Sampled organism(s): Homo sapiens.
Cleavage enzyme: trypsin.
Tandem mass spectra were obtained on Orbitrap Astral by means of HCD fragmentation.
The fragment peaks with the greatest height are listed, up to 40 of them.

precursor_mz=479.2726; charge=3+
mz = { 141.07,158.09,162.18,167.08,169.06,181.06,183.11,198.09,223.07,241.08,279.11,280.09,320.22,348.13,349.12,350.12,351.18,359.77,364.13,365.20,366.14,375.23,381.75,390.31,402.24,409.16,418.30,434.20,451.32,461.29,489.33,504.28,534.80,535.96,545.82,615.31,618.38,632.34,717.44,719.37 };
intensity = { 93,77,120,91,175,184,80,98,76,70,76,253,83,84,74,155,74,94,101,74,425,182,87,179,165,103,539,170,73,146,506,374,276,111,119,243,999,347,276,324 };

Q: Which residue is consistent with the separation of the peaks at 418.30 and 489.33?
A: A gap of 71.03 fits alanine (A), residue mass 71.04.

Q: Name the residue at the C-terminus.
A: Arginine, R.

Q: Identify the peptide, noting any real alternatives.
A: (tmtpro)-IAEVSQEVTR [0.99]

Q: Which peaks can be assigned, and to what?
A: 158.09 is y1-17 | 351.18 is y6-18^2 | 375.23 is y3 | 390.31 is a1 | 418.30 is b1 | 489.33 is b2 | 504.28 is y4 | 615.31 is y5-17 | 618.38 is b3 | 632.34 is y5 | 717.44 is b4 | 719.37 is y6

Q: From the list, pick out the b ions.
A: b1, b2, b3 and b4.

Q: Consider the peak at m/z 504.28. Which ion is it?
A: m/z 504.28 corresponds to y4, i.e. the last 4 residues (EVTR), charge 1+.

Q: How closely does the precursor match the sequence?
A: From the calculated m/z, 479.2740, an error of -3.0 ppm follows.